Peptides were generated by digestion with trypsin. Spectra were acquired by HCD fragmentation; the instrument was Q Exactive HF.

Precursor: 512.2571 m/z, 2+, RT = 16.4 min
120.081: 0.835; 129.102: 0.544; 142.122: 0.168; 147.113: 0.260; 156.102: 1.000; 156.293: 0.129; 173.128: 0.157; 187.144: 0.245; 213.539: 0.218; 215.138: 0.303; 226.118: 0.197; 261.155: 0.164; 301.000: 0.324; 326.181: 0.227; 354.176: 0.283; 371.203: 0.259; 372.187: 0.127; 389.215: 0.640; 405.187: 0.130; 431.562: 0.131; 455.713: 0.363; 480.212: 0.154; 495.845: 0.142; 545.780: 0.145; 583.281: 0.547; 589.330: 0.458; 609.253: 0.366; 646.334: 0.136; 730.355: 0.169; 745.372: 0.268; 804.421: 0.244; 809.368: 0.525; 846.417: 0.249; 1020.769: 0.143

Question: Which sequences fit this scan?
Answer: {"LTK(lac)EDAM(ox)K": 0.90}

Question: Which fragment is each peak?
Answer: 147.113 is y1 | 480.212 is y4 | 609.253 is y5 | 809.368 is y6 | 405.187 is y6++ | 455.713 is y7++ | 215.138 is b2 | 730.355 is b6 | 129.102 is y1-H2O | 745.372 is y6-CH4SO | 846.417 is y7-CH4SO | 187.144 is a2

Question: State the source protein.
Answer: 60S ribosomal protein L11 (LOC113208398, A0A6J1SJL9, Frankliniella occidentalis), residues 165 to 172.